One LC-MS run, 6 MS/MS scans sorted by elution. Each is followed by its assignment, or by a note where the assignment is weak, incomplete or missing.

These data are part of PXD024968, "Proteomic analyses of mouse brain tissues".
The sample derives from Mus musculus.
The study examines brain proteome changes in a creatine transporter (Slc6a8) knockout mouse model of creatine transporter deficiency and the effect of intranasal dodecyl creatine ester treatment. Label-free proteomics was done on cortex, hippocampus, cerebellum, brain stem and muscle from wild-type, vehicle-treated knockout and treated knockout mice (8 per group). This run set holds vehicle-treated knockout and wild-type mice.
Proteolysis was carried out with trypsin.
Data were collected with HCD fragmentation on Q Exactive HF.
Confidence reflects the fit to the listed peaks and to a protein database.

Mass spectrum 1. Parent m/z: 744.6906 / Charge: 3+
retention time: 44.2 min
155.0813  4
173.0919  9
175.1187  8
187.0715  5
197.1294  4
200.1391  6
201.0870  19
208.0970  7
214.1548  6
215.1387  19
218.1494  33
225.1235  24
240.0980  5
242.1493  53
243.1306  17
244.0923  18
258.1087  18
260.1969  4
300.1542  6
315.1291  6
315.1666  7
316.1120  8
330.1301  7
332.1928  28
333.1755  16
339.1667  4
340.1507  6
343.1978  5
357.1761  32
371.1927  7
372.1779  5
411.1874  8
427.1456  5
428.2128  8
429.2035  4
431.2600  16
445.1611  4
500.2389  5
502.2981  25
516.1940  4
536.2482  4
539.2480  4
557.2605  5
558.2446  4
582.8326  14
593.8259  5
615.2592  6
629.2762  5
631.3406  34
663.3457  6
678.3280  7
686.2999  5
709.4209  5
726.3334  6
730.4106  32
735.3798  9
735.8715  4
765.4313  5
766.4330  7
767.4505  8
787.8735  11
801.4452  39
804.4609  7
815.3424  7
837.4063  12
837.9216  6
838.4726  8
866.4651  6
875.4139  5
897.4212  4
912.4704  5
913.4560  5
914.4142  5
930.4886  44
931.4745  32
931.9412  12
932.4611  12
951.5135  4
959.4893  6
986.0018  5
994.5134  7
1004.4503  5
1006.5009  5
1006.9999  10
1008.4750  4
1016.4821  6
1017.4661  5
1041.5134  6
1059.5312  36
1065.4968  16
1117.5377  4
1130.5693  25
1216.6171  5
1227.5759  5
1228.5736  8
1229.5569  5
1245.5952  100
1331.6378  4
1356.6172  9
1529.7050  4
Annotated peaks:
* 333.1755 = y3+
* 959.4893 = y8+
* 1216.6171 = y11+
* 1331.6378 = y12+
* 787.8735 = y14++
* 837.4063 = y15++
* 1016.4821 = y19++
* 201.0870 = b2+
* 258.1087 = b3+
* 371.1927 = b4+
* 428.2128 = b5+
* 315.1666 = y3-H2O+
* 558.2446 = y5-H2O+
* 240.0980 = b3-H2O+
* 173.0919 = a2+
* 343.1978 = a4+
Putative peptide: AEGLGMVNEDGTVINRQN(deam)GEK
ID confidence: 75%
Next best: AEGLGMVNEDGTVIN(deam)RQNGEK (prob. 10%)

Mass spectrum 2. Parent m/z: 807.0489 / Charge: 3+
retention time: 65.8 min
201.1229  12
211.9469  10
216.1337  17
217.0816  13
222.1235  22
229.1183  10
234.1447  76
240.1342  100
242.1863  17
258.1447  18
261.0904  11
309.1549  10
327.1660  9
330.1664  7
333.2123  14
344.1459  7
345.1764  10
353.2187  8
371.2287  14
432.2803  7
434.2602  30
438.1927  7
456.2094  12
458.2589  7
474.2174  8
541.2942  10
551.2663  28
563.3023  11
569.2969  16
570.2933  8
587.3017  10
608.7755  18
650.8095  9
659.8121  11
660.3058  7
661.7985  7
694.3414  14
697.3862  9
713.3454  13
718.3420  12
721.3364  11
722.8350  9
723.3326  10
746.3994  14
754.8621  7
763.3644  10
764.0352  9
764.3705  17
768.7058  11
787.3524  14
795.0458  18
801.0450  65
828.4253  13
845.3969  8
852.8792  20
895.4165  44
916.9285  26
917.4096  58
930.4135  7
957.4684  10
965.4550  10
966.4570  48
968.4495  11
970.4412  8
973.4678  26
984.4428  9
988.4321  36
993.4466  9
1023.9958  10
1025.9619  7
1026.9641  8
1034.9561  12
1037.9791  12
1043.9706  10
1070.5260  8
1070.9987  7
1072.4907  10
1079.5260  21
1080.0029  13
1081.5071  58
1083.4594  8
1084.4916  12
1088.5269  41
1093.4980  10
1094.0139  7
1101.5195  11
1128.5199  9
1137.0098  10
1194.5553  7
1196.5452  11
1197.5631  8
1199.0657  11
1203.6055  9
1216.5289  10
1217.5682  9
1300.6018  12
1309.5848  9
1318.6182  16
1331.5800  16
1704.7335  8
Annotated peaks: -
Putative peptide: unknown

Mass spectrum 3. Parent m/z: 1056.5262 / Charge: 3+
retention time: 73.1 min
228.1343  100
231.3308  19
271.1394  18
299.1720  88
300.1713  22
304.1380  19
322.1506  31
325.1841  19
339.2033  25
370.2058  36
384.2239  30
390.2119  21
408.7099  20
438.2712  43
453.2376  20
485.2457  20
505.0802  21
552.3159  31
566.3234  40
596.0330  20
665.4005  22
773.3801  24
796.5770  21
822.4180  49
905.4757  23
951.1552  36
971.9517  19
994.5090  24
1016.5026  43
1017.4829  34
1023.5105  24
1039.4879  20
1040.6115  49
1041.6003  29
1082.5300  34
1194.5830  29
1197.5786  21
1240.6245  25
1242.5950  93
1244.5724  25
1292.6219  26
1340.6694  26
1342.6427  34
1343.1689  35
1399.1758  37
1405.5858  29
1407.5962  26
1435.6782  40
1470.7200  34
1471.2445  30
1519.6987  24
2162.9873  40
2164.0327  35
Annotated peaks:
* 390.2119 = y3+
* 822.4180 = y7+
* 1016.5026 = y9+
* 2164.0327 = y19+
* 1082.5300 = y19++
* 1194.5830 = y21++
* 1292.6219 = y23++
* 1343.1689 = y24++
* 1470.7200 = y27++
* 1023.5105 = y28+++
* 228.1343 = b2+
* 299.1720 = b3+
* 370.2058 = b4+
* 566.3234 = b6-H2O+
* 665.4005 = b7-H2O+
* 271.1394 = internal QAA
* 322.1506 = internal PSH
* 384.2239 = internal QAAL
Putative peptide: VQAALTVPSHPYGITLLN(deam)C(cam)DGHSMTLGWK
ID confidence: 30%
Next best: VQAALTVPSHPYGITLLNC(cam)DGHSMTLGWK isolated at M+1 (prob. 15%)

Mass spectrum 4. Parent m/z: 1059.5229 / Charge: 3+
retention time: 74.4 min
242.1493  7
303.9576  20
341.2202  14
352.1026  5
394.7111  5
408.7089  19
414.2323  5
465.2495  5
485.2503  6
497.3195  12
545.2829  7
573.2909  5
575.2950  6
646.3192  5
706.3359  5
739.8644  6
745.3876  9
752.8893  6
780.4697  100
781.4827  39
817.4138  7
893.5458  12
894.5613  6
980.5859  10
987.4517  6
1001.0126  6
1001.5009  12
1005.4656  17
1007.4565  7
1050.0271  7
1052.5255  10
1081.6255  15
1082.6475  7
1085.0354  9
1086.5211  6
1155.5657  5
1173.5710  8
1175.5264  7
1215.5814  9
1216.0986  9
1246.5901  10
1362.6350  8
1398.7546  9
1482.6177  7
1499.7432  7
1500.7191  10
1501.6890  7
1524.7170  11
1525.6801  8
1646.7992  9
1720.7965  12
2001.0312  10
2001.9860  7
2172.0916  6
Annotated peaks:
* 341.2202 = y3+
* 497.3195 = y4+
* 780.4697 = y7+
* 893.5458 = y8+
* 980.5859 = y9+
* 1081.6255 = y10+
* 1499.7432 = y13+
* 1646.7992 = y14+
* 1001.0126 = y17++
* 1085.0354 = y19++
* 414.2323 = b4+
* 545.2829 = b5+
* 646.3192 = b6+
* 745.3876 = b7+
* 1005.4656 = b9+
* 1173.5710 = b11+
* 987.4517 = b9-H2O+
* 1155.5657 = b11-H2O+
* 1052.5255 = parent-H2O+++
Putative peptide: GLKDMTVMEPAPAWFEC(cam)ETSIPSVRPPK isolated at M+3
ID confidence: 99%
Molecular formula: C141H221N35O42S3
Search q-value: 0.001
Order not fixed by the main ion series: G1-D4, M8-E9, P10-A11, P12-W14, E16-E18, P22-V24, P26-K28

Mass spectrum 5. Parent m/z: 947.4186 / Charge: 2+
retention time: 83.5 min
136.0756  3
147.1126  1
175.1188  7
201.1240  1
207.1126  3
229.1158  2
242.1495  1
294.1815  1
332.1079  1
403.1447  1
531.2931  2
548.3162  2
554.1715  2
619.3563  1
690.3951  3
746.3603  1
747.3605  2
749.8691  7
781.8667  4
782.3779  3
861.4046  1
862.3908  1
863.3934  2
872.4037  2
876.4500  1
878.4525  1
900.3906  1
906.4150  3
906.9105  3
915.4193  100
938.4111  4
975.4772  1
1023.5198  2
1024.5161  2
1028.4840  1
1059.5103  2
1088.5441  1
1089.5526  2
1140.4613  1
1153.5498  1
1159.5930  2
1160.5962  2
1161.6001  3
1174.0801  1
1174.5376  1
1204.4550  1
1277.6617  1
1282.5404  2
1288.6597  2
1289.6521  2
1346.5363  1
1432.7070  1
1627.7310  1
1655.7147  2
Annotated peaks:
* 147.1126 = y1+
* 294.1815 = y2+
* 1174.5376 = y10+
* 872.4037 = y16-H2O++
* 938.4111 = parent-NH3++
* 136.0756 = imm(Y)
Putative peptide: MTVGC(cam)VAGDEESYTVFK isolated at M+1
ID confidence: 60%

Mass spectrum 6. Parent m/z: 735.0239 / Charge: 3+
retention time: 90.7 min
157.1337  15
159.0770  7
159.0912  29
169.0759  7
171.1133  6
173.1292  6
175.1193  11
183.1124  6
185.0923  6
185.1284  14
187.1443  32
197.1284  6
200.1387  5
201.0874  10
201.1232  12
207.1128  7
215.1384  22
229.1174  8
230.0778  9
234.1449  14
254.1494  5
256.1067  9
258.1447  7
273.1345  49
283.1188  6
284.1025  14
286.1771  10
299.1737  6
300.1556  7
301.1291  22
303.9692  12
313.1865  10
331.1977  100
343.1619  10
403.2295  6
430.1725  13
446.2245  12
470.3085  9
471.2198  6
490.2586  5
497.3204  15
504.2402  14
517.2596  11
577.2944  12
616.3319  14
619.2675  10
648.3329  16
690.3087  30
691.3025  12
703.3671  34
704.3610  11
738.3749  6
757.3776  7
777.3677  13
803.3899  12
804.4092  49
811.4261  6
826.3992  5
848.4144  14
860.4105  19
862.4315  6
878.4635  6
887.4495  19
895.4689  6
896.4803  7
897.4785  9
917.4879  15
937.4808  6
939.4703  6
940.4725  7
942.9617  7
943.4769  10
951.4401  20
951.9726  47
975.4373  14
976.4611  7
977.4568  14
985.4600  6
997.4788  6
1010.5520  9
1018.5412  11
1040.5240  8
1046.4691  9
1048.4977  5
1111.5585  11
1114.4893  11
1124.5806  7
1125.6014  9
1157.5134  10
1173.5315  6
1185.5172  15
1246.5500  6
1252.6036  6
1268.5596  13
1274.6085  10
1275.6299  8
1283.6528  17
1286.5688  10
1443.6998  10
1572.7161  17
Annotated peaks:
* 234.1449 = y2+
* 331.1977 = y3+
* 446.2245 = y4+
* 517.2596 = y5+
* 616.3319 = y6+
* 703.3671 = y7+
* 804.4092 = y8+
* 917.4879 = y9+
* 1018.5412 = y10+
* 887.4495 = y17++
* 951.9726 = y18++
* 301.1291 = b2+
* 430.1725 = b3+
* 1114.4893 = b9+
* 1185.5172 = b10+
* 1286.5688 = b11+
* 313.1865 = y3-H2O+
* 300.1556 = y6-NH3++
* 942.9617 = y18-H2O++
* 283.1188 = b2-H2O+
* 284.1025 = b2-NH3+
* 1268.5596 = b11-H2O+
* 273.1345 = a2+
* 171.1133 = internal GL
* 173.1292 = internal SL-CO
* 183.1124 = internal SL-H2O
* 185.0923 = internal PS
* 187.1443 = internal TL-CO
* 197.1284 = internal TL-H2O
* 201.1232 = internal SL
* 215.1384 = internal TL
* 258.1447 = internal SVA
* 286.1771 = internal ATL
* 159.0912 = imm(W)
Putative peptide: NWEGLESLYATLTSVADPSK plus a sodium ion in place of a proton (+21.982 Da), site not determined
ID confidence: 90%